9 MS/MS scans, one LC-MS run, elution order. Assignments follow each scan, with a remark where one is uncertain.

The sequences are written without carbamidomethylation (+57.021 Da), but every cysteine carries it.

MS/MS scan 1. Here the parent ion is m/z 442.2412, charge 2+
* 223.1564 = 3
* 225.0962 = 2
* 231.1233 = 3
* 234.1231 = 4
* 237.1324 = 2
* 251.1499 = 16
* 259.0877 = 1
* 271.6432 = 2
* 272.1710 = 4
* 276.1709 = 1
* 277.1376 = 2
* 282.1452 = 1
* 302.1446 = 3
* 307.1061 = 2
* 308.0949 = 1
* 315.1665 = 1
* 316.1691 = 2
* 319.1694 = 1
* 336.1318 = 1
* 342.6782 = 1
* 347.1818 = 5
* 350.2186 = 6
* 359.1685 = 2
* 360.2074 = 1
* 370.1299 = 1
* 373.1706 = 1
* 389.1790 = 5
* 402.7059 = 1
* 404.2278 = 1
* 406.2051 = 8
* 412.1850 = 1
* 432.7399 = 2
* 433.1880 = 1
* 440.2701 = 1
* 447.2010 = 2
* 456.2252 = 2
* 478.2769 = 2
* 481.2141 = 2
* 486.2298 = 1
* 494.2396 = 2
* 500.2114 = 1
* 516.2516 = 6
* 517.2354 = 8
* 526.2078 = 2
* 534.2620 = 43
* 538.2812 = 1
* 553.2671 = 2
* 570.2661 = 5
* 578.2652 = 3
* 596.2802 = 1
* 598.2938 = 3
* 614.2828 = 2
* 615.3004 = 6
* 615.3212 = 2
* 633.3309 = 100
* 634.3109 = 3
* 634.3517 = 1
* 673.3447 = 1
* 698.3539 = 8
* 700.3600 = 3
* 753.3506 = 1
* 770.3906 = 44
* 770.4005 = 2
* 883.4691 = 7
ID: none found

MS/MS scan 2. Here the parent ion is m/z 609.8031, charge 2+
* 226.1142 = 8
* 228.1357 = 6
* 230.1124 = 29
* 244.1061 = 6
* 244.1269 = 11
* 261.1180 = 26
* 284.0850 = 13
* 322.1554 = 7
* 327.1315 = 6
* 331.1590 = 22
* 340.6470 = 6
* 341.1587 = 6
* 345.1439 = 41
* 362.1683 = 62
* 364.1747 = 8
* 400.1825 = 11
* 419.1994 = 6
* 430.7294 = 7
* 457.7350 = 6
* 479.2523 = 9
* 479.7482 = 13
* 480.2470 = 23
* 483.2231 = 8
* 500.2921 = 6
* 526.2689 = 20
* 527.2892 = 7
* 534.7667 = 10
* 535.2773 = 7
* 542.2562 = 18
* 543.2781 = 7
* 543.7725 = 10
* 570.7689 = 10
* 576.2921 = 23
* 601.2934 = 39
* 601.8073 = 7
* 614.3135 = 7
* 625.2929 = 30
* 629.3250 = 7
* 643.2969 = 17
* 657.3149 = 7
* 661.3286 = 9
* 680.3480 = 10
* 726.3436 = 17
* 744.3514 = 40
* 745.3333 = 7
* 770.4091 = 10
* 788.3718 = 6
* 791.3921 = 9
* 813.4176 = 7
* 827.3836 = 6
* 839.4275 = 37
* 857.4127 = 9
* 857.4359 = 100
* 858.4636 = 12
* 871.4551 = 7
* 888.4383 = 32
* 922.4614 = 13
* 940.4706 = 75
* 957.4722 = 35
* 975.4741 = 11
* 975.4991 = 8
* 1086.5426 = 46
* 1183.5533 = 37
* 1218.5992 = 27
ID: no reliable match

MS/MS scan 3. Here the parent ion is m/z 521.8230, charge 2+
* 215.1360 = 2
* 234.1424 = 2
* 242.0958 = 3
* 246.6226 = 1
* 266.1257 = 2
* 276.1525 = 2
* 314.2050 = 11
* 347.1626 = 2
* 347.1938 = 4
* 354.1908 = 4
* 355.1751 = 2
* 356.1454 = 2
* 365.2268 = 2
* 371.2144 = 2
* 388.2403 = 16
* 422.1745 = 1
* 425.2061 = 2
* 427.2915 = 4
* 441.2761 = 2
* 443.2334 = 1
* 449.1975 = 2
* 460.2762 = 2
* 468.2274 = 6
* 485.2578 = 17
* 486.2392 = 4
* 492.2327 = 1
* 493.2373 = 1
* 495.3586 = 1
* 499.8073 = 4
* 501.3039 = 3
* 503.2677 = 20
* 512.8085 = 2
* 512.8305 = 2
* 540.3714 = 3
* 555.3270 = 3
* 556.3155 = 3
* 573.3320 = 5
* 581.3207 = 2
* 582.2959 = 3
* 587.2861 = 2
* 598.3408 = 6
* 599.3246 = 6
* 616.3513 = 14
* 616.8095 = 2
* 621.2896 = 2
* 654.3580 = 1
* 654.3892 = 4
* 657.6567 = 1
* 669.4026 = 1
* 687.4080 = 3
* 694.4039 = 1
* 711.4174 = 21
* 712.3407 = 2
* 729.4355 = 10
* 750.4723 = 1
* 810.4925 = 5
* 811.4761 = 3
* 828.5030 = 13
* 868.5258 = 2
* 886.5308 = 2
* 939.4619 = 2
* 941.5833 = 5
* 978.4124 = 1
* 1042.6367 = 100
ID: no confident match

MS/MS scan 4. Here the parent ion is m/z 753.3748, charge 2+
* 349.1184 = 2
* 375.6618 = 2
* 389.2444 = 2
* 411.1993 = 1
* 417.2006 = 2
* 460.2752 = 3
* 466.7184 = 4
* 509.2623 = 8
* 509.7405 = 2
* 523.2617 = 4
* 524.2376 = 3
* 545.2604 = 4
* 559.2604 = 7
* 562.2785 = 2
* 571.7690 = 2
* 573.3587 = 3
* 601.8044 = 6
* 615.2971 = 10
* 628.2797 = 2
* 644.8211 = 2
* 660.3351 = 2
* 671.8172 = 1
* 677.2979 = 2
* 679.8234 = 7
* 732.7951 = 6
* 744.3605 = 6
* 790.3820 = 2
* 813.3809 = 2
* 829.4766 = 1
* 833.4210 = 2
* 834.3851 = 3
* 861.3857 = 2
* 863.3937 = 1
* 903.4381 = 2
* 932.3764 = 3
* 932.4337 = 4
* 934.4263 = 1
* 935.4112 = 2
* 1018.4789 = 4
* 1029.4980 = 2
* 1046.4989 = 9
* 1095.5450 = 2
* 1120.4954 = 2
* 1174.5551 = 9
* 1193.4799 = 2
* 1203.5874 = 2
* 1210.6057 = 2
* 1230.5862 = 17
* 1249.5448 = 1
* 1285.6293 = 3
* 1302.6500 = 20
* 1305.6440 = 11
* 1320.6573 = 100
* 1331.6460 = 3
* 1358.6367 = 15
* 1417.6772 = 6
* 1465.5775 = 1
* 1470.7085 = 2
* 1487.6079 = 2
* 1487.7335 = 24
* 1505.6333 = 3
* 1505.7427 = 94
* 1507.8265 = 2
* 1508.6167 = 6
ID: no confident match

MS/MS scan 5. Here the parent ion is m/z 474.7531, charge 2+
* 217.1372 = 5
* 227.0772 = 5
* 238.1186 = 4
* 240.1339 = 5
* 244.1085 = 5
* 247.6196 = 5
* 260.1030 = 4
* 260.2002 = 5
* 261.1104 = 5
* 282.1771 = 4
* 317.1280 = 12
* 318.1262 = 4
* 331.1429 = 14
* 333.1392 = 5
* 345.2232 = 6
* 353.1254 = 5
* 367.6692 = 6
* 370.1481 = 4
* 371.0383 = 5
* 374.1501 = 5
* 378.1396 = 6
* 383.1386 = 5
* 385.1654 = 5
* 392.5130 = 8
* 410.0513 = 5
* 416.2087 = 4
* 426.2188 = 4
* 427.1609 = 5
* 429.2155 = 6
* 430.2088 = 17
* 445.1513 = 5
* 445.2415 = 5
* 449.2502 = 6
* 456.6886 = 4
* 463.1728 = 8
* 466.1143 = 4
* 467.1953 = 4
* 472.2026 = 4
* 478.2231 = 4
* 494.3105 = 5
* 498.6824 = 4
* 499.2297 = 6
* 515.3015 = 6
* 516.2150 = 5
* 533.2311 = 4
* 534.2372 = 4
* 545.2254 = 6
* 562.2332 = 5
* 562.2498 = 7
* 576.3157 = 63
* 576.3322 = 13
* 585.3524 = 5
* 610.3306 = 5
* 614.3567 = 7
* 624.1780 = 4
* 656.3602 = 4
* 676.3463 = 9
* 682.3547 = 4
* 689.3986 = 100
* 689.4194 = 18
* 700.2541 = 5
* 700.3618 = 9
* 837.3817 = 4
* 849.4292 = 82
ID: not identified

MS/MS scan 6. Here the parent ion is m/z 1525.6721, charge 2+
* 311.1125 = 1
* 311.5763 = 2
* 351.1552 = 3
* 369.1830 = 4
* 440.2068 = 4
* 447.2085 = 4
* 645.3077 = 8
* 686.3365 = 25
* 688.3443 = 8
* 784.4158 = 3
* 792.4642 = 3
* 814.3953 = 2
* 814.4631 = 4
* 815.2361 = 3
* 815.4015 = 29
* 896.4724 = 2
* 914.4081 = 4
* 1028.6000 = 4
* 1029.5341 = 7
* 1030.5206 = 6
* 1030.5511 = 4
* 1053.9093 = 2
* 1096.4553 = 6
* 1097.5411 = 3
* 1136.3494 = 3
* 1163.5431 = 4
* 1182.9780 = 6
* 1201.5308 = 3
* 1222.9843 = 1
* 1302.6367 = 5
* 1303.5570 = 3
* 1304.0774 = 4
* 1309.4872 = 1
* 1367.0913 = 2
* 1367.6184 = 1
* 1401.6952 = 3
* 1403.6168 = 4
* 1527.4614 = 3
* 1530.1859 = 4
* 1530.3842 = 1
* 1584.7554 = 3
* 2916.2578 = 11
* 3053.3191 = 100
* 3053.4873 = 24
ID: no confident match

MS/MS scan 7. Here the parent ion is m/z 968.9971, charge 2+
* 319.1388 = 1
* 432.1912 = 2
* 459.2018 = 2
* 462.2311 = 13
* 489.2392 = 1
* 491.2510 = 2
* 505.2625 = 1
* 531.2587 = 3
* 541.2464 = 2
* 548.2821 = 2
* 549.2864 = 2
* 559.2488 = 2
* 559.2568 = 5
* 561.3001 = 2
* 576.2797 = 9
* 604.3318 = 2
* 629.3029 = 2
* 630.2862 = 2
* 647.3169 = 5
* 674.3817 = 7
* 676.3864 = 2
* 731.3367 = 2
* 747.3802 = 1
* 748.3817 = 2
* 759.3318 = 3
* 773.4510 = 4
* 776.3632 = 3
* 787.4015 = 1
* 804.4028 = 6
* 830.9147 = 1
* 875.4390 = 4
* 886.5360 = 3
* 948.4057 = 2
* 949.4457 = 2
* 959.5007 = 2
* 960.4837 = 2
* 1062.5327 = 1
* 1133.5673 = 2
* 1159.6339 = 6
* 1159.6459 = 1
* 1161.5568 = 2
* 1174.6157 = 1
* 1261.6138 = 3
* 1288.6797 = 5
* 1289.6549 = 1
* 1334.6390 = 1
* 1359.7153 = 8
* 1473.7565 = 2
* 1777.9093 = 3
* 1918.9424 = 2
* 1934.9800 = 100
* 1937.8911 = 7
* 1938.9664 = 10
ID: not identified
Seems to contain ions of: TGFGNVAEGDTLVLVGETR (2+, m/z 967.99): 462.23 (y4); 561.30 (y5); 576.28 (b6); 647.32 (b7); 674.38 (y6); 773.45 (y7); 886.54 (y8); 948.41 (b10); 1159.63 (y11); 1261.61 (b13); 1288.68 (y12); 1359.72 (y13); 1473.76 (b15)

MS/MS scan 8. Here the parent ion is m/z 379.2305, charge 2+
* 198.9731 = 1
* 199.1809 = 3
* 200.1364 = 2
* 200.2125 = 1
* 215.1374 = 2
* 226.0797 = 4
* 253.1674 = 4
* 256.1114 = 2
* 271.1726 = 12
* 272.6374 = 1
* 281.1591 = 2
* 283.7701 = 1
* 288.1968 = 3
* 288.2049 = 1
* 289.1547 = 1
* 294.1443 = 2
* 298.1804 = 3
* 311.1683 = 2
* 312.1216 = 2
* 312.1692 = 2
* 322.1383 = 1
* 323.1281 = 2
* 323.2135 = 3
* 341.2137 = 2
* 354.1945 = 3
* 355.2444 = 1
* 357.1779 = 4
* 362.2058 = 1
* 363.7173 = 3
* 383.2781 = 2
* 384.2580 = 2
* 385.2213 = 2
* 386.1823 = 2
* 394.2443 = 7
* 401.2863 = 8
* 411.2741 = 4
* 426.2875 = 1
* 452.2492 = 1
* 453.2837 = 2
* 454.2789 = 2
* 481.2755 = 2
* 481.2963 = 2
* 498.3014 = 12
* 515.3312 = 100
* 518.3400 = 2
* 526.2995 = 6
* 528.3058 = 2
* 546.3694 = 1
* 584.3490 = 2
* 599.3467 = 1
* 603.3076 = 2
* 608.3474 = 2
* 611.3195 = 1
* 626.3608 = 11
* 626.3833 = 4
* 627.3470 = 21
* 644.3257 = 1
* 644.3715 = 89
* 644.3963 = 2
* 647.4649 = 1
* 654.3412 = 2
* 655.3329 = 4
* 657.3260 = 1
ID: no reliable match

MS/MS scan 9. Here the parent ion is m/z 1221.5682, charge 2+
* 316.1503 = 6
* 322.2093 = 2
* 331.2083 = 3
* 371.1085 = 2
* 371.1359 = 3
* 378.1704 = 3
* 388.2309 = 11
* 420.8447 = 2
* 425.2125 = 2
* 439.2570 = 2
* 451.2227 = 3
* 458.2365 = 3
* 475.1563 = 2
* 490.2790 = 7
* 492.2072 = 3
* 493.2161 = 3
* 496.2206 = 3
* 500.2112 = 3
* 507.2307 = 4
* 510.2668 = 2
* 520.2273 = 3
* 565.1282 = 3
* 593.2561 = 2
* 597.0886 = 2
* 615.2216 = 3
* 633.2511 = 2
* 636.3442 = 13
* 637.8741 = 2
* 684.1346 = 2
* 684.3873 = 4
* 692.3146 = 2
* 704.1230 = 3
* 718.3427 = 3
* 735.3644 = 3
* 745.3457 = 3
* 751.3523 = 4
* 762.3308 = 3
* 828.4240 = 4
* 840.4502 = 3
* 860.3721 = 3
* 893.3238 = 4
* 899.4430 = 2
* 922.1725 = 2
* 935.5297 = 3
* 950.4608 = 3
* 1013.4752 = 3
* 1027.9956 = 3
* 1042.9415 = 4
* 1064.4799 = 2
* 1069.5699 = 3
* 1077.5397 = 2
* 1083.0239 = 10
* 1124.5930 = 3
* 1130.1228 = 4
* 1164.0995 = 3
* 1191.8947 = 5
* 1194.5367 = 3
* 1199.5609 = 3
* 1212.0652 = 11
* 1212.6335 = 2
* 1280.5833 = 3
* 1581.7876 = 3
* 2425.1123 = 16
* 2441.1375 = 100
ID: unknown

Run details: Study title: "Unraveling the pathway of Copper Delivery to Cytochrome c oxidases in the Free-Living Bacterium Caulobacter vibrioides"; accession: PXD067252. Source species: Caulobacter vibrioides NA1000. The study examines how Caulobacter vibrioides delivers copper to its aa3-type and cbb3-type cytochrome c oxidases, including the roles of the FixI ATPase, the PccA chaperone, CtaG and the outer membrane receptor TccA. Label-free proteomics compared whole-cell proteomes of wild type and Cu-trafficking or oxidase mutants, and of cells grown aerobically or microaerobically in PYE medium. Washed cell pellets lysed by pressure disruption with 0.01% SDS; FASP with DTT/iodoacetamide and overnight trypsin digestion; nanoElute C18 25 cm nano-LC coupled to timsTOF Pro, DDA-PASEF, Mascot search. Conditions of this sample: strain: NA1000; material: whole cells. Cleaved with trypsin. The instrument was timsTOF Pro.